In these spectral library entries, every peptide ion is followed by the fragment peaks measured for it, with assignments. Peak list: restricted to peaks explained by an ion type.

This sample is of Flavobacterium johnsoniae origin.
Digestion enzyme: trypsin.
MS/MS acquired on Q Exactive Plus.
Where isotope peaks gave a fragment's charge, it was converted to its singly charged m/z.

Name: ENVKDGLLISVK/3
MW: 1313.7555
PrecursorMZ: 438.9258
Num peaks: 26
102.055 18 a1
129.102 100 y1-18
130.086 31 y1-17
143.118 27 int. GL-28
147.113 81 y1
159.113 17 int. SV-28
171.112 4 int. GL
187.107 7 int. SV
199.180 34 int. LL-28
201.122 8 int. IS
227.175 11 int. LL
244.091 5 b2
244.128 4 int. KD
246.181 22 y2
280.194 9 y5^2
333.213 72 y3
414.236 11 int. KDGL
428.288 5 y4-18
446.298 61 y4
559.380 41 y5
568.275 6 b5-18
625.293 28 b6-18
738.377 18 b7-18
739.362 8 b7-17
756.383 5 b7
844.506 8 y8
Conf.: 0.99

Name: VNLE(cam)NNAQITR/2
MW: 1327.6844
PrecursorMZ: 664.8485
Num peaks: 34
175.119 11 y1
186.124 6 a2
197.092 12 b2-17
200.139 8 int. NL-28
214.119 71 b2
228.135 3 int. NL
259.140 1 y2-17
272.160 6 int. LE(cam)-28
276.166 20 y2
300.156 9 int. LE(cam)
301.114 2 int. E(cam)N
310.176 2 b3-17
327.202 18 b3
389.250 17 y3
414.199 7 int. NLE(cam)
485.272 2 a4
496.241 3 b4-17
500.283 1 y4-17
513.268 2 b4
517.309 17 y4
549.779 2 y9-17^2
588.348 18 y5
685.365 2 y6-17
702.389 24 y6
795.361 3 b7-17
799.407 10 y7-17
812.386 1 b7
816.432 100 y7
984.485 5 y8-18
985.472 7 y8-17
1002.495 72 y8
1115.579 58 y9
1212.596 2 y10-17
1229.622 5 y10
Conf.: 0.90